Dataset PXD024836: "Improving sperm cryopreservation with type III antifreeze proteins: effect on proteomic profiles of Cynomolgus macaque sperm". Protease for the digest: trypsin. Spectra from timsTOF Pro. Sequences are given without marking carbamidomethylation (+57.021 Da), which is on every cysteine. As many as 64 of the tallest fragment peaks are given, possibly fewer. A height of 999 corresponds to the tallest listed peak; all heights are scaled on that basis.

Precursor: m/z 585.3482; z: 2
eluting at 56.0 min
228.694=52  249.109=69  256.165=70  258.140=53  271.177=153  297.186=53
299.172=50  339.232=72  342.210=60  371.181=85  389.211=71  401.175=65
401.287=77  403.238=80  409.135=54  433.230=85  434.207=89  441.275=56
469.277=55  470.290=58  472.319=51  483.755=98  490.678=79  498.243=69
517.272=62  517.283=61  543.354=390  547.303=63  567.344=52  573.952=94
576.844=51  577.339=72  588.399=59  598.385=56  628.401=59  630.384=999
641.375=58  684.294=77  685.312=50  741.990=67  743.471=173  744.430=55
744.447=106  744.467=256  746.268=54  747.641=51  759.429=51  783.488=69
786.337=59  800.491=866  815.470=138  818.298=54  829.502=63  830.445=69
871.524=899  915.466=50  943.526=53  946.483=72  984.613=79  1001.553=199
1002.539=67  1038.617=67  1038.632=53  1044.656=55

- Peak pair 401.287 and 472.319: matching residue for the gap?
  The difference is 71.032, which corresponds to alanine (A), residue mass 71.037.

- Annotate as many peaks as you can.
  401.287 = y3 +LLR; 472.319 = y4 +A; 543.354 = y5 +A; 630.384 = y6 +S; 743.471 = y7 +L; 800.491 = y8 +G; 871.524 = y9 +A; 984.613 = y10 +L; 299.172 = b4; 271.177 = y2-NH3; 576.844 = parent-NH3++; 256.165 = int(AAL)

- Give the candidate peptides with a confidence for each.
    AGGLAGLSAALLR (prob. 99%)

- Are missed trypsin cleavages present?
  None.

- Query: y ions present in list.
  y3, y4, y5, y6, y7, y8, y9 and y10.

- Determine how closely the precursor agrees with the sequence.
  The calculated value is m/z 585.3537, and the resulting error is -9.4 ppm.